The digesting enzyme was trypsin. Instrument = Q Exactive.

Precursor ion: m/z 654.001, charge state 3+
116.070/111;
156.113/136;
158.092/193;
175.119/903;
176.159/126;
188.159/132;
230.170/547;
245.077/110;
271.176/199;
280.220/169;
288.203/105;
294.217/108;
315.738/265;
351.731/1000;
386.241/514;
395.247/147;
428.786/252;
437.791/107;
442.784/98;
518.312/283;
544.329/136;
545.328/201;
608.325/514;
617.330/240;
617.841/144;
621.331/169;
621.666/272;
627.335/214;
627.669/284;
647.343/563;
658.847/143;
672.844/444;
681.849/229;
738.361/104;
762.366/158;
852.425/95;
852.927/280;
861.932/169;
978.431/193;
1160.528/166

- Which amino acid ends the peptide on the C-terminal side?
  It is arginine (R).

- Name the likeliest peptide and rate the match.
  [+229.1629]-K[+229.1629]DS[+79.9663]ISEDEMVLR, high, 95%

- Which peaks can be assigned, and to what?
  b2(2+) (351.731), y1 (175.119), tag ion (230.170), b3-98(2+) (386.241), y4 (518.312), y2-17 (271.176), y1-17 (158.092), int(ED) (245.077), b1(2+) (294.217), y2 (288.203), b4-98(2+) (442.784), b3-17 (852.425)

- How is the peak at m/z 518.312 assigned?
  At m/z 518.312: y4, corresponding to the last 4 residues (MVLR), charge 1+.

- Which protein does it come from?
  WD and tetratricopeptide repeats protein 1 (WDTC1, Q8N5D0), residues 509 to 520.

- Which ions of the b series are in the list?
  b1 and b2.

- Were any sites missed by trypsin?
  1 skipped, after K1.